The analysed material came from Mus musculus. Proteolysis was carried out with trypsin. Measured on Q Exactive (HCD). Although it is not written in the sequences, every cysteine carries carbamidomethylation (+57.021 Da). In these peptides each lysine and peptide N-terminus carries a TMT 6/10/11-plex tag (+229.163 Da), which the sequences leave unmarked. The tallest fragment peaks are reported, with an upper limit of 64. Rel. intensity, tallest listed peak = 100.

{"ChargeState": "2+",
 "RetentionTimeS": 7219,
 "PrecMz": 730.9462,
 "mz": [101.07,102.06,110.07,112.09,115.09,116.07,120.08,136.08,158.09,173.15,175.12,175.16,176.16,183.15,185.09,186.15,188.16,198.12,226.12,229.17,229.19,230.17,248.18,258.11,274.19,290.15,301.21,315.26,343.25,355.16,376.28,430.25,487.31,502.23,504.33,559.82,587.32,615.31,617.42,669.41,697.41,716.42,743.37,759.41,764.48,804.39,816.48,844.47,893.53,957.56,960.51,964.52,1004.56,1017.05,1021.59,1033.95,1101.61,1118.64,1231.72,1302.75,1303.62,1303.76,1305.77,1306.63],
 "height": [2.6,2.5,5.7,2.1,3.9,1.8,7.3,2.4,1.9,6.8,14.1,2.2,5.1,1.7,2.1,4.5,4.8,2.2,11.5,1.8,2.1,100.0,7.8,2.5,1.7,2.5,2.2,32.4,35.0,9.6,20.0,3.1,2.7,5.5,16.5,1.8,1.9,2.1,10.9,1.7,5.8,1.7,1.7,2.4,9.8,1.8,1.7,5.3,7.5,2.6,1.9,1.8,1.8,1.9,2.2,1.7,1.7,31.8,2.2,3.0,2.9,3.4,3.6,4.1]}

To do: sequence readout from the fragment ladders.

Precursor (2+) at m/z 730.9462: neutral mass 1459.878 Da.

y ladder (C-terminus first), start = water + proton (19.018):
y1 376.28: +357.26 = K(+229.16)
y2 504.33: +128.05 = Q
y3 617.42: +113.09 = L/I
y4 764.48: +147.06 = F
y5 893.53: +129.05 = E
y6 1021.59: +128.06 = Q
y7 1118.64: +97.05 = P
Last y ion to MH+: 342.25 = L/I with the terminal +229.16

b ions, from the N-terminus, starting at a proton (1.007):
b1 343.25: +342.24 = L/I with the terminal +229.16
b ion 697.41: +354.16 = a gap of unknown composition
b ion 844.47: +147.06 = F
b ion 957.56: +113.09 = L/I
What remains between the final b ion and the whole peptide (MH+, less water)? 485.31 = maybe K(+229.16) + Q; order not shown

Assigned peptide LPQEFLQK, theoretical mass 1459.880 Da. These steps cannot tell L from I.

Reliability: 99%
Annotation:
ion	m/z
y1	376.28
y2	504.33
y3	617.42
y4	764.48
y5	893.53
y6	1021.59
y7	1118.64
y7(2+)	559.82
b1	343.25
b4	697.41
b5	844.47
b6	957.56
y2-17	487.31
y6-17	1004.56
y7-17	1101.61
a1	315.26
a4	669.41
a5	816.48
internal PQ-28	198.12
internal PQ	226.12
internal QE	258.11
internal PQE	355.16
internal PQEF	502.23
internal PQEFL	615.31
internal PQEFLQ	743.37
imm Q	101.07
imm E	102.06
imm F	120.08
whole tag	230.17